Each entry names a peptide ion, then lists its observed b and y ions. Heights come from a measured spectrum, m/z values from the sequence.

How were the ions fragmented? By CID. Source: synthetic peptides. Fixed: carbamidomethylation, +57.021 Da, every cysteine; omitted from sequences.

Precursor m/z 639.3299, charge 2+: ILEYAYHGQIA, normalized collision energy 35
203.139 6 y2
227.175 9 b2
356.218 7 b3
388.219 1 y4
519.281 4 b4
525.278 7 y5
526.246 7 y9^2+
538.264 53 b9^2+
582.788 4 y10^2+
590.318 10 b5
594.806 100 b10^2+
688.341 13 y6
753.382 6 b6
759.378 11 y7
890.441 5 b7
922.442 19 y8
947.462 1 b8
1051.484 37 y9
1075.521 60 b9
1164.568 2 y10

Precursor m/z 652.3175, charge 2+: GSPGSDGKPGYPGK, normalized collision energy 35
301.187 8 y3
501.194 1 b6
503.254 1 y10^2+
579.265 1 b13^2+
580.291 100 y12^2+
618.325 12 y6
623.807 1 y13^2+
686.310 2 b8
803.441 8 y8
918.468 3 y9
1003.448 7 b11
1005.500 2 y10
1062.521 2 y11

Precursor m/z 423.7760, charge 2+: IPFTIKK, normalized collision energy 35
147.113 7 y1
211.144 6 b2
245.173 2 y4^2+
318.708 7 y5^2+
358.213 26 b3
367.234 100 y6^2+
388.292 2 y3
459.260 2 b4
489.340 5 y4
572.344 3 b5
636.408 21 y5
700.439 8 b6
733.461 26 y6

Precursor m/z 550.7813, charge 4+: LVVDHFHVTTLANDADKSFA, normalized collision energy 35
213.160 2 b2
237.123 2 y2
284.142 2 y5^2+
319.661 5 y6^2+
377.174 5 y7^2+
427.255 1 b4
434.196 15 y8^2+
445.247 4 b12^3+
452.250 8 y4
469.714 3 y9^2+
474.259 2 b8^2+
483.261 21 b13^3+
497.248 2 y14^3+
521.604 99 b14^3+
524.782 5 b9^2+
526.256 2 y10^2+
567.277 74 y5
575.306 3 b10^2+
583.625 2 b16^3+
591.957 1 y16^3+
626.323 4 b17^3+
627.304 3 y12^2+
630.299 2 y17^3+
631.848 23 b11^2+
638.314 27 y6
655.334 21 b18^3+
663.322 3 y18^3+
667.367 61 b12^2+
676.838 3 y13^2+
704.357 16 b19^3+
711.382 4 b6
724.388 28 b13^2+
745.368 2 y14^2+
753.341 12 y7
781.902 100 b14^2+
817.420 1 b15^2+
867.384 3 y8
874.934 2 b16^2+
938.981 3 b17^2+
982.497 13 b18^2+

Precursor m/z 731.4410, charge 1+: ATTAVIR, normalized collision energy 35
274.140 7 b3
288.203 20 y2
345.177 77 b4
387.271 15 y3
444.245 100 b5
458.309 47 y4
557.329 23 b6
559.356 27 y5
660.404 10 y6

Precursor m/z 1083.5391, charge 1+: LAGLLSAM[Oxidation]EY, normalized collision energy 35
311.124 3 y2
355.234 6 b4
458.159 29 y3
468.318 14 b5
529.196 26 y4
555.350 10 b6
616.228 53 y5
626.387 33 b7
729.312 48 y6
773.423 34 b8
842.396 10 y7
899.418 58 y8
902.465 100 b9
970.455 5 y9

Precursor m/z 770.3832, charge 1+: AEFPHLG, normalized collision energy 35
326.182 15 y3
348.155 4 b3
423.235 37 y4
445.208 1 b4
570.303 24 y5
582.267 19 b5
695.351 100 b6

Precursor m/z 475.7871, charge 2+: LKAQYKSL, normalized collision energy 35
219.134 19 y2
242.186 25 b2
313.223 6 b3
347.229 7 y3
366.724 3 b6^2+
410.240 24 b7^2+
419.245 62 y7^2+
441.282 5 b4
510.292 14 y4
604.345 8 b5
638.351 11 y5
709.388 100 y6
732.440 41 b6
819.472 4 b7
837.483 5 y7

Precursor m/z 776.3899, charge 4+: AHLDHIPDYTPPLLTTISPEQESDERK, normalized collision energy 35
344.182 1 b6^2+
432.257 1 y3
450.222 2 b8^2+
531.754 3 b9^2+
559.260 2 y9^2+
574.273 4 b5
582.278 14 b10^2+
630.804 3 b11^2+
647.337 100 y17^3+
659.318 4 y11^2+
681.020 3 y18^3+
687.357 18 b6
709.842 2 y12^2+
735.872 3 b13^2+
760.365 6 y13^2+
763.358 1 y6
792.414 2 b14^2+
806.067 25 y21^3+
816.907 4 y14^2+
843.762 2 y22^3+
873.449 2 y15^2+
899.437 2 b8
921.976 19 y16^2+
965.485 5 y25^3+
970.502 48 y17^2+
1021.026 6 y18^2+
1062.500 2 b9
1102.558 4 y19^2+
1160.071 1 y20^2+
1163.548 15 b10
1208.598 6 y21^2+

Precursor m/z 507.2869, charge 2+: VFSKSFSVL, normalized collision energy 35
231.170 3 y2
247.144 28 b2
318.202 3 y3
334.176 4 b3
392.205 5 b7^2+
441.740 19 b8^2+
457.753 4 y8^2+
462.271 4 b4
465.271 2 y4
549.303 2 b5
552.303 1 y5
680.398 5 y6
696.372 6 b6
767.430 100 y7
783.404 12 b7
882.472 43 b8
914.498 7 y8